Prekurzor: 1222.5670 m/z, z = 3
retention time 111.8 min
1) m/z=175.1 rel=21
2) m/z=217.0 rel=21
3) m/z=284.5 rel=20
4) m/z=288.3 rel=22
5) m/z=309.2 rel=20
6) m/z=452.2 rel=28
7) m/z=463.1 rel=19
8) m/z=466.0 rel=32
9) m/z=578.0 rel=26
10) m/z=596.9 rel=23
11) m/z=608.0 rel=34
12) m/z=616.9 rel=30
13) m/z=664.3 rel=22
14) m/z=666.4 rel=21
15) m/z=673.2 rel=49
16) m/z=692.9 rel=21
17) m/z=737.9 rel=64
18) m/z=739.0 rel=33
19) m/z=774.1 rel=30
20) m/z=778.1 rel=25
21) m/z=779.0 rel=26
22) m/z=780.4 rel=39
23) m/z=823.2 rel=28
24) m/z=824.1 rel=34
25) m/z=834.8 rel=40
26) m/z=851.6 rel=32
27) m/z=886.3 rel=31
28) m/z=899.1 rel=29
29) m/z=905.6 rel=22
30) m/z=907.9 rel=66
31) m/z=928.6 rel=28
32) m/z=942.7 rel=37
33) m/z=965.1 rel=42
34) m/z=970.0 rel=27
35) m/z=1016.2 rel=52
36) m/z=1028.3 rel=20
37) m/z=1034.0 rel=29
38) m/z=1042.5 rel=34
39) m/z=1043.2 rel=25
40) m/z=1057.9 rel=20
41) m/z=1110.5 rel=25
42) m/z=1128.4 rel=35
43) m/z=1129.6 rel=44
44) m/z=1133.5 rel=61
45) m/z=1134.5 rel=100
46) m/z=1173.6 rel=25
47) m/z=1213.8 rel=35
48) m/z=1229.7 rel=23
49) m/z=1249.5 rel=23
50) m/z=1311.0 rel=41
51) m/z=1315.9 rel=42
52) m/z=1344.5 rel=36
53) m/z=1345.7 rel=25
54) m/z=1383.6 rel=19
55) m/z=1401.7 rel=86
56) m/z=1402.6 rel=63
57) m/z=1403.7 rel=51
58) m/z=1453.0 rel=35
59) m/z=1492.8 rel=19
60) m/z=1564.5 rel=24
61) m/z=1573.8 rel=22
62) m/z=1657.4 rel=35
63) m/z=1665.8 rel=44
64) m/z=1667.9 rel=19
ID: LMGSHM(+15.99)SQNTEIEVAGLSVTYGSESNFNSQYLR (prob. 0.60); or LM(+15.99)GSHMSQNTEIEVAGLSVTYGSESNFNSQYLR (prob. 0.35)
Ion assignments (best match): 175.1: y1, 288.3: y2, 666.4: y5, 780.4: y6, 1128.4: y9, 1344.5: y11, 1401.7: y12, 1564.5: y13, 1665.8: y14, 673.2: b6, 616.9: b11^2, 737.9: b13^2, 1573.8: b14, 823.2: b15^2, 851.6: b16^2, 907.9: b17^2, 1133.5: b21^2, 1110.5: y9-H2O, 1383.6: y12-H2O, 899.1: b17-H2O^2, 1042.5: b20-H2O^2, 217.0: a2, 1402.6: y12 isotope

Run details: Sampled organism(s): Danio rerio. Experimental condition: material: extracellular vesicles. The proteins had been digested by trypsin. How were the spectra acquired? On LTQ Orbitrap, using HCD. The fragment scans are low resolution (about ±0.5 m/z).